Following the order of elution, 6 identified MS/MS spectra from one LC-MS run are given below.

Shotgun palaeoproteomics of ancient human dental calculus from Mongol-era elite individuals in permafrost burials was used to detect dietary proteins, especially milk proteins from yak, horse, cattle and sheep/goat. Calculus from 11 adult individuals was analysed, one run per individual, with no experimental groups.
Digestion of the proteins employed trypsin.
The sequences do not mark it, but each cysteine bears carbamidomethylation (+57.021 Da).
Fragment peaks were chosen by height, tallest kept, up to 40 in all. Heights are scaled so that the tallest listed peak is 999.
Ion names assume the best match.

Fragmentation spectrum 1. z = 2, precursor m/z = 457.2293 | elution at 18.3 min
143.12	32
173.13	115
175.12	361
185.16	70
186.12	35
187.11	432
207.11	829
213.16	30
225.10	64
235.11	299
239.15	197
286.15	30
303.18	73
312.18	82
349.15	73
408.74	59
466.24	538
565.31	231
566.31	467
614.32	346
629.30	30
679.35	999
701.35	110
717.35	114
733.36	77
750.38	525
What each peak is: {"679.35": "y5", "207.11": "a2", "466.24": "y3", "750.38": "y6", "175.12": "y1", "235.11": "b2", "565.31": "y4", "733.36": "y6-NH3", "349.15": "b3", "303.18": "y2", "286.15": "y2-NH3"}
Peptide matches:
- YANVYQR [near certain]

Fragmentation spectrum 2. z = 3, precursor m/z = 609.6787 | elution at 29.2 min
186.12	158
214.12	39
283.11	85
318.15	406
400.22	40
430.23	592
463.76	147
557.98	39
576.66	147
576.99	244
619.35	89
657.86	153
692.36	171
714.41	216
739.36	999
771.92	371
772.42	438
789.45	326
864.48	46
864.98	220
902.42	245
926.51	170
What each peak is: {"430.23": "LTTN internal", "772.42": "y7-NH3", "771.92": "y13++", "789.45": "y7", "576.99": "y15+++ M+1", "714.41": "y12++", "926.51": "y8", "657.86": "y11++", "576.66": "y15+++", "463.76": "y8++", "619.35": "y5", "864.48": "y15++", "400.22": "b4"}
Peptide matches:
- VGKDLFIQHGLTTNRK [very likely]

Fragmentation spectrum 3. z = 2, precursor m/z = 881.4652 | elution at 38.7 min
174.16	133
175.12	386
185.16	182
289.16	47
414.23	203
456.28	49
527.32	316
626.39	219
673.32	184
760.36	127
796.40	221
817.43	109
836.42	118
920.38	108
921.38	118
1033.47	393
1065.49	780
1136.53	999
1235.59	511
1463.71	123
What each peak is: {"1136.53": "y12", "1065.49": "y11", "1235.59": "y13", "175.12": "y1", "527.32": "b5", "796.40": "y16++", "626.39": "b6", "414.23": "b4", "1463.71": "y15", "836.42": "y8", "456.28": "VKDL internal"}
Peptide matches:
- AVKDLVAGGDYEGAVAAR [very likely]

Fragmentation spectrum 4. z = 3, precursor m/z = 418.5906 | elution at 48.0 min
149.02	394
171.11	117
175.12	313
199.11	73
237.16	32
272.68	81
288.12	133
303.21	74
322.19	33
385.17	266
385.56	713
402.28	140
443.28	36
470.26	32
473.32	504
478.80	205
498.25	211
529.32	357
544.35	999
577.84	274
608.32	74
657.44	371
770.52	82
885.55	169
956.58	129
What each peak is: {"544.35": "y5", "385.56": "y11+++", "473.32": "y4", "657.44": "y6", "529.32": "y10++", "175.12": "y1", "577.84": "y11++", "385.17": "PTAD internal", "498.25": "PTADL internal", "478.80": "y9++", "885.55": "y8", "402.28": "y3", "288.12": "TAD internal", "956.58": "y9", "171.11": "AV internal", "770.52": "y7", "272.68": "y5++", "303.21": "y2", "199.11": "PT internal", "443.28": "y8++", "237.16": "y4++"}
Peptide matches:
- VPTADLLAAVKR [near certain]

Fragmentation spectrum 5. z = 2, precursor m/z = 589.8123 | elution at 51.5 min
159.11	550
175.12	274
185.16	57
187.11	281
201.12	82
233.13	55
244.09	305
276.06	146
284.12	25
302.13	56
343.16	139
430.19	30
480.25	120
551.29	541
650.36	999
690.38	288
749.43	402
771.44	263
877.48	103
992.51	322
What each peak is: {"650.36": "y6", "159.11": "a2", "551.29": "y5", "749.43": "y7", "992.51": "y9", "244.09": "DQ internal", "187.11": "b2", "175.12": "y1", "343.16": "VDQ internal", "480.25": "y4", "877.48": "y8", "302.13": "b3", "430.19": "b4", "284.12": "b3-H2O"}
Peptide matches:
- SVDQVVASAFR [near certain]

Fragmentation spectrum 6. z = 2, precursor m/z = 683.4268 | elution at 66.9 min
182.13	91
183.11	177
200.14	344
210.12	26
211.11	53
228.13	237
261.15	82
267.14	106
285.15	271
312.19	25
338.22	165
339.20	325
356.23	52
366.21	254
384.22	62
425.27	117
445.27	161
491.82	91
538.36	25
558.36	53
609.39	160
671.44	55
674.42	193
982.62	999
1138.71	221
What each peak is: {"982.62": "y9", "200.14": "a2", "285.15": "b3", "366.21": "b4-H2O", "228.13": "b2", "1138.71": "y11", "674.42": "parent-H2O++", "445.27": "y4", "609.39": "PTILIA internal", "425.27": "PTIL internal", "267.14": "b3-H2O", "491.82": "y9++", "261.15": "y2", "384.22": "b4", "671.44": "y6", "558.36": "y5", "211.11": "b2-NH3", "356.23": "y3-H2O", "210.12": "b2-H2O", "538.36": "PTILI internal", "312.19": "PTI internal"}
Peptide matches:
- QVGVPTILIALNK [near certain]